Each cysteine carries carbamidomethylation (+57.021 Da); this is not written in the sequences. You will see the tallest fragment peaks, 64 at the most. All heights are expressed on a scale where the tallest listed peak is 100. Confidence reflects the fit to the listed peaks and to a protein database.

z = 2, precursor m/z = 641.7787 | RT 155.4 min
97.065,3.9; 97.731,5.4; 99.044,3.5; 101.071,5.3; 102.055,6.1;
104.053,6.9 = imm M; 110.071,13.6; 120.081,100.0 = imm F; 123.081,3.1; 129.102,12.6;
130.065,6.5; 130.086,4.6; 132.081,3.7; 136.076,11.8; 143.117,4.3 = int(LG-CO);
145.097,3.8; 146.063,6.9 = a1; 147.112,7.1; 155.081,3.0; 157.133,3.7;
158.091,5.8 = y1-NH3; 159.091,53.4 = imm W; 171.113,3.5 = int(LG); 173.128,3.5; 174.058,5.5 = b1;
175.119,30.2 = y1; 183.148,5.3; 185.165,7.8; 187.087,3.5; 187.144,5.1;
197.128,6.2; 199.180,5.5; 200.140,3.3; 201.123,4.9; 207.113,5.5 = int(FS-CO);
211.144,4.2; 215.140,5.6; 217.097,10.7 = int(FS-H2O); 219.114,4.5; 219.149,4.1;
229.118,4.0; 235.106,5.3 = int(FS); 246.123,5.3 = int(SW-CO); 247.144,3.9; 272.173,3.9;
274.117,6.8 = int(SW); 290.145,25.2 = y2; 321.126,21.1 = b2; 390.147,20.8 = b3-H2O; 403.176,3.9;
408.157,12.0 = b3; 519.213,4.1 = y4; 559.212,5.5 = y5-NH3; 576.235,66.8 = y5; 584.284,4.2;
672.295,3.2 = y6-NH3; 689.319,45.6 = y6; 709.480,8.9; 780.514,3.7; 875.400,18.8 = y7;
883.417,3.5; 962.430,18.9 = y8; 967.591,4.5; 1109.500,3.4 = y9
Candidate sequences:
- [Acetyl]-MFSWLGNDDR, 99%
Precursor error: -1.5 ppm
Matched intensity: 71%
Cleavages seen: 8 of 9
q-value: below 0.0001
Protein: EH domain-containing protein 3 (Ehd3, Q9QXY6)
Precursor neutral mass: 1281.543 Da
Residues the ladder does not order: N7-D8

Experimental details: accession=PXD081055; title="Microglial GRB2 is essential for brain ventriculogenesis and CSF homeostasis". Source organism: Mus musculus. Recorded for this sample: material: whole brain; genotype: wild type (Grb2 fl/fl control). Digestion of the proteins employed trypsin. The instrument was Q Exactive Plus, and the fragmentation method was HCD.